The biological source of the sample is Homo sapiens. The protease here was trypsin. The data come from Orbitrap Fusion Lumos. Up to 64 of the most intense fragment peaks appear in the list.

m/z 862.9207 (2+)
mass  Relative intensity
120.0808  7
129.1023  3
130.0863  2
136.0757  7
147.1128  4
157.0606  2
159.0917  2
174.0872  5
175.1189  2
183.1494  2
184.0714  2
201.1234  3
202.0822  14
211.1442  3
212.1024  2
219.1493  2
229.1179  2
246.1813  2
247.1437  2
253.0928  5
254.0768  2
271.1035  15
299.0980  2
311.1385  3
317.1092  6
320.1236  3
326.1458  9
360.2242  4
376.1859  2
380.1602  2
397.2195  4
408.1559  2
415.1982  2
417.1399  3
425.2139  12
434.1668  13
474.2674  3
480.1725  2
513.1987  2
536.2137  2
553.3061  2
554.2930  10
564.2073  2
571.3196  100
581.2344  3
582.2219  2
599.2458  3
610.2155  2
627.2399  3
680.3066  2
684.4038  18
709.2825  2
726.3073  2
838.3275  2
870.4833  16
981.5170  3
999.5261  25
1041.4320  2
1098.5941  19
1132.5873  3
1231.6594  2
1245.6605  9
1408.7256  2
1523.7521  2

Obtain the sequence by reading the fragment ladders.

For the precursor at m/z 862.9207 in charge state 2+, the neutral mass is 1723.827 Da.

Beginning at water plus a proton (19.018), read the y ions from the C-terminus:
y1 147.1128: +128.0950 = K
y2 246.1813: +99.0685 = V
y3 360.2242: +114.0429 = N
y4 474.2674: +114.0432 = N
y5 571.3196: +97.0522 = P
y6 684.4038: +113.0842 = L/I
y7 870.4833: +186.0795 = W
y8 999.5261: +129.0428 = E
y9 1098.5941: +99.0680 = V
y10 1245.6605: +147.0664 = F
y11 1408.7256: +163.0651 = Y
y12 1523.7521: +115.0265 = maybe D
Intact peptide (MH+) less the final y ion: 201.08 = possibly N + S

b series (read from the N-terminus; start 1.007, a proton):
b2 202.0822: +201.0749 = possibly N + S
b3 317.1092: +115.0270 = maybe D
b4 480.1725: +163.0633 = Y
b5 627.2399: +147.0674 = F
b6 726.3073: +99.0674 = V
b8 1041.4320: +315.1247 = possibly E + W

Combined: {201.0749}{115.0270}YFVEWLPNNVK. These steps give only the mass of each gap. Any L could be I.

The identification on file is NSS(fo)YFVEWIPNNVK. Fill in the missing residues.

201.0749 Da is NS, whose residues add up to 201.075.
115.0270 Da is S(fo), whose residues add up to 115.027.
The whole peptide comes to 1723.821 Da, against 1723.827 measured.

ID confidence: probable
What each peak is:
* 120.0808 = Imm-F
* 129.1023 = y1-H2O
* 130.0863 = y1-NH3
* 136.0757 = Imm-Y
* 147.1128 = y1
* 159.0917 = Imm-W
* 174.0872 = a2
* 183.1494 = int(IP-CO)
* 184.0714 = b2-H2O
* 201.1234 = int(VE-CO)
* 202.0822 = b2
* 211.1442 = int(IP)
* 212.1024 = int(PN)
* 219.1493 = int(FV-CO)
* 229.1179 = int(VE)
* 246.1813 = y2
* 247.1437 = int(FV)
* 299.0980 = b3-H2O
* 311.1385 = int(YF)
* 317.1092 = b3
* 326.1458 = int(PNN)
* 360.2242 = y3
* 376.1859 = int(FVE)
* 415.1982 = int(VEW)
* 425.2139 = int(PNNV)
* 474.2674 = y4
* 480.1725 = b4
* 513.1987 = int(SS(fo)YF)
* 554.2930 = y5-NH3
* 571.3196 = y5
* 599.2458 = a5
* 610.2155 = b5-NH3
* 627.2399 = b5
* 684.4038 = y6
* 709.2825 = b6-NH3
* 726.3073 = b6
* 838.3275 = b7-NH3
* 870.4833 = y7
* 981.5170 = y8-H2O
* 999.5261 = y8
* 1041.4320 = b8
* 1098.5941 = y9
* 1245.6605 = y10
* 1408.7256 = y11
* 1523.7521 = y12